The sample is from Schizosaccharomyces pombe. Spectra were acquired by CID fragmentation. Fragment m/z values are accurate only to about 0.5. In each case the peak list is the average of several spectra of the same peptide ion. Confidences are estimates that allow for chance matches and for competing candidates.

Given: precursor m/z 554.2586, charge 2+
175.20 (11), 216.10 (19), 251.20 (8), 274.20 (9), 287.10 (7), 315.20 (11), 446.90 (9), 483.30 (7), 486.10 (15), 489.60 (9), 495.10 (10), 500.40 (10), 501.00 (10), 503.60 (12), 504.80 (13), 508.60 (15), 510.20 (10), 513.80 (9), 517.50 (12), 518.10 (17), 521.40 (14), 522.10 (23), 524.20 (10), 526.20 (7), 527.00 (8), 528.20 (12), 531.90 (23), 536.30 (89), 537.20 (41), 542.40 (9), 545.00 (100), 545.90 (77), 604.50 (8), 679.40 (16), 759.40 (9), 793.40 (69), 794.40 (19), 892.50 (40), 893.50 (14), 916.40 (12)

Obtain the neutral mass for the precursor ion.
With 1.00728 as the proton mass, (m/z − 1.00728) × 2 = 1106.503 Da.

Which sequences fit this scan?
TNVNEM[Oxidation]EVR
Conf.: near certain, 99%

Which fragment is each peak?
175.20 [y1+]; 274.20 [y2+]; 679.40 [y5+]; 793.40 [y6+]; 892.50 [y7+]; 446.90 [y7++]; 216.10 [b2+]; 315.20 [b3+]; 916.40 [b8-NH3+]; 287.10 [a3+]; 545.00 [prec-H2O++]; 794.40 [y6+ M+1]; 893.50 [y7+ M+1]